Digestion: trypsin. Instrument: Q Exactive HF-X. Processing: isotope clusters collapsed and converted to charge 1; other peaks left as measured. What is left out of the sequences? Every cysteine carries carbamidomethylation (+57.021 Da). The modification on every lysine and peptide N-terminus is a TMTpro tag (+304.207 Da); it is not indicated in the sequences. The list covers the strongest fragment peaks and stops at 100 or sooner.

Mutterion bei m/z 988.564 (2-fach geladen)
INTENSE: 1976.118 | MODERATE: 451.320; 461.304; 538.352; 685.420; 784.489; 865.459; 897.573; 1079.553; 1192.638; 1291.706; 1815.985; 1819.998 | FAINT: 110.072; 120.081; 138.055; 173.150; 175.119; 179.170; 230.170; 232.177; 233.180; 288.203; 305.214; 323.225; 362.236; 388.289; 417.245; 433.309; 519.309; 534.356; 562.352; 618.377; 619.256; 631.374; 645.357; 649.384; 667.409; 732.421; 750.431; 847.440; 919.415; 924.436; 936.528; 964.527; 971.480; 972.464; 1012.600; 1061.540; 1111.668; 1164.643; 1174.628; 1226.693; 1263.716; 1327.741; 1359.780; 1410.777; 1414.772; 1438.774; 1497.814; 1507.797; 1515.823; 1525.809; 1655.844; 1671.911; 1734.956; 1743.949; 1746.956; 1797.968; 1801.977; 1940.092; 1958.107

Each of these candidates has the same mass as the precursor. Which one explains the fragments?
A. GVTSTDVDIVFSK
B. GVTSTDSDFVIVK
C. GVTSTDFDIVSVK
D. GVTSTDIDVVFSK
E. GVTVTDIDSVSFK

GVTSTDVDIVFSK, candidate A.

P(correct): 99%
Peak assignments: 120.08 = immonium F, 305.21 = cleaved tag, 362.24 = b1, 433.31 = a2, 451.32 = y1, 461.30 = b2, 534.36 = a3, 538.35 = y2, 562.35 = b3, 631.37 = b4-H2O, 649.38 = b4, 667.41 = y3-H2O, 685.42 = y3, 732.42 = b5-H2O, 750.43 = b5, 784.49 = y4, 847.44 = b6-H2O, 865.46 = b6, 897.57 = y5, 936.53 = a7, 964.53 = b7, 1012.60 = y6, 1061.54 = b8-H2O, 1079.55 = b8, 1111.67 = y7, 1164.64 = a9, 1174.63 = b9-H2O, 1192.64 = b9, 1226.69 = y8, 1263.72 = a10, 1291.71 = b10, 1327.74 = y9, 1410.78 = a11, 1414.77 = y10, 1438.77 = b11, 1497.81 = y11-H2O, 1507.80 = b12-H2O, 1515.82 = y11, 1525.81 = b12, 1976.12 = precursor